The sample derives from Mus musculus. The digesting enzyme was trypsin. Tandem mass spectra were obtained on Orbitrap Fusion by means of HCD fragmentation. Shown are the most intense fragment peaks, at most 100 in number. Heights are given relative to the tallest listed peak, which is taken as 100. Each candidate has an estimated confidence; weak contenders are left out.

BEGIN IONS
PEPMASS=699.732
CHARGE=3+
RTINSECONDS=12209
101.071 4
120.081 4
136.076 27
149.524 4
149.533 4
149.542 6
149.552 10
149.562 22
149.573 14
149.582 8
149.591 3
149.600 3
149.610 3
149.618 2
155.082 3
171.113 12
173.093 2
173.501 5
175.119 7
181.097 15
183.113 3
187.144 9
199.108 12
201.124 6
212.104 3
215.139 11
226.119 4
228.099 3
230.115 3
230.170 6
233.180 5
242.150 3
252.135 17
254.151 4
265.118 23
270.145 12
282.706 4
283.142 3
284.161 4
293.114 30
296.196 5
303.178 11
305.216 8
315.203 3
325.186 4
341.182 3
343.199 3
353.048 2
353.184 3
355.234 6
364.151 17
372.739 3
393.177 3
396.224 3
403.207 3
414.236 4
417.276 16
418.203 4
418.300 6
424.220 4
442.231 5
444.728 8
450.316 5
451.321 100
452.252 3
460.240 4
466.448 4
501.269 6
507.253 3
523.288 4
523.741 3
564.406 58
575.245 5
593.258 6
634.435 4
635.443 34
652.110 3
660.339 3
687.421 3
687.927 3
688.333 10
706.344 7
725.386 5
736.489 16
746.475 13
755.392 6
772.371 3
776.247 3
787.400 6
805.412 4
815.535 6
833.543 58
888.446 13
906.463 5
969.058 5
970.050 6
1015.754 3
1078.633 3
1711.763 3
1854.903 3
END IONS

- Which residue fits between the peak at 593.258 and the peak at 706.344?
  Observed difference: 113.086. Matching residue: leucine or isoleucine (L/I). Residue mass: 113.084.

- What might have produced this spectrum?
  #1 YEAAGTLVTLSSAPTAIK(+304.21), 99%

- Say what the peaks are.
  136.076 [imm Y] | 155.082 [int(TA-18)] | 171.113 [int(PT-28)] | 173.093 [int(TA)] | 181.097 [int(PT-18)] | 183.113 [int(VT-18)] | 187.144 [int(TL-28)] | 199.108 [int(PT)] | 201.124 [int(VT)] | 212.104 [int(AGT-18)] | 215.139 [int(TL)] | 230.115 [int(AGT)] | 252.135 [int(APT-18)] | 265.118 [a2] | 270.145 [int(APT)] | 282.706 [y2^2+] | 293.114 [b2] | 305.216 [whole tag] | 341.182 [int(APTA)] | 343.199 [int(AGTL)] | 364.151 [b3] | 417.276 [y5^2+] | 451.321 [y1] | 564.406 [y2] | 575.245 [b6-18] | 593.258 [b6] | 635.443 [y3] | 687.421 [y11-18^2+] | 687.927 [y11-18^2+ iso1] | 688.333 [b7-18] | 706.344 [b7] | 736.489 [y4] | 787.400 [b8-18] | 805.412 [b8] | 815.535 [y5-18] | 833.543 [y5] | 888.446 [b9-18] | 906.463 [b9]

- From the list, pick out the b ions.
  b2, b3, b6, b7, b8 and b9.

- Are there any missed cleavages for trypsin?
  None.

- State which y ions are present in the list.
  y1, y2, y3, y4 and y5.

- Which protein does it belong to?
  Coatomer subunit beta (Copb1, Q9JIF7), residues 262 to 279.